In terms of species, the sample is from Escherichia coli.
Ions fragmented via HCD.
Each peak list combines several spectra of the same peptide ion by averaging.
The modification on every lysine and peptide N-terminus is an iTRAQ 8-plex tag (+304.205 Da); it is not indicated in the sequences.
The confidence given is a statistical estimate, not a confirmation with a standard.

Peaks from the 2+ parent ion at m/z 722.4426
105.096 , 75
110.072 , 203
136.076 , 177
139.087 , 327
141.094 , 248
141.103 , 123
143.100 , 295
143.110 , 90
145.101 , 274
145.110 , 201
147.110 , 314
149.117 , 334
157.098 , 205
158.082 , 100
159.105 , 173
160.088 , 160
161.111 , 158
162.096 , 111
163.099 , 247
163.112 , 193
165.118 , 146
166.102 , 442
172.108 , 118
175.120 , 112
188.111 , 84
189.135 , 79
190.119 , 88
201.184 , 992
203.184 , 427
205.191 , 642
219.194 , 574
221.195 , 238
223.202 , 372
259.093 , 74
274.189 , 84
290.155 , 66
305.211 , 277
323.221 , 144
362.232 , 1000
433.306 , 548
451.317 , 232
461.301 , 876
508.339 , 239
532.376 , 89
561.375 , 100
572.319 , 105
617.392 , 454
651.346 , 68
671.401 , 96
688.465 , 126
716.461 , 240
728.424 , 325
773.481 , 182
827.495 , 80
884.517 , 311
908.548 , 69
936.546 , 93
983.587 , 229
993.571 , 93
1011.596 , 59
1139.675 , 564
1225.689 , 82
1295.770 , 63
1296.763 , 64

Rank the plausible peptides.
GVVGVGYGK
Estimated probability: 0.99
Lower-ranked matches: n/a

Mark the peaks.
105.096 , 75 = none
110.072 , 203 = none
136.076 , 177 = Y immonium
139.087 , 327 = none
141.094 , 248 = none
141.103 , 123 = none
143.100 , 295 = none
143.110 , 90 = none
145.101 , 274 = none
145.110 , 201 = none
147.110 , 314 = none
149.117 , 334 = none
157.098 , 205 = none
158.082 , 100 = none
159.105 , 173 = none
160.088 , 160 = none
161.111 , 158 = none
162.096 , 111 = none
163.099 , 247 = none
163.112 , 193 = none
165.118 , 146 = none
166.102 , 442 = none
172.108 , 118 = none
175.120 , 112 = none
188.111 , 84 = none
189.135 , 79 = none
190.119 , 88 = none
201.184 , 992 = none
203.184 , 427 = none
205.191 , 642 = none
219.194 , 574 = none
221.195 , 238 = none
223.202 , 372 = none
259.093 , 74 = none
274.189 , 84 = none
290.155 , 66 = none
305.211 , 277 = cleaved tag
323.221 , 144 = none
362.232 , 1000 = b1+
433.306 , 548 = a2+
451.317 , 232 = y1+
461.301 , 876 = b2+
508.339 , 239 = y2+
532.376 , 89 = a3+
561.375 , 100 = none
572.319 , 105 = none
617.392 , 454 = b4+
651.346 , 68 = none
671.401 , 96 = y3+
688.465 , 126 = a5+
716.461 , 240 = b5+
728.424 , 325 = y4+
773.481 , 182 = b6+
827.495 , 80 = y5+
884.517 , 311 = y6+
908.548 , 69 = a7+
936.546 , 93 = b7+
983.587 , 229 = y7+
993.571 , 93 = b8+
1011.596 , 59 = none
1139.675 , 564 = none
1225.689 , 82 = none
1295.770 , 63 = none
1296.763 , 64 = none

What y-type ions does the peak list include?
y1, y2, y3, y4, y5, y6 and y7.

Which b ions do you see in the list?
b1, b2, b4, b5, b6, b7 and b8.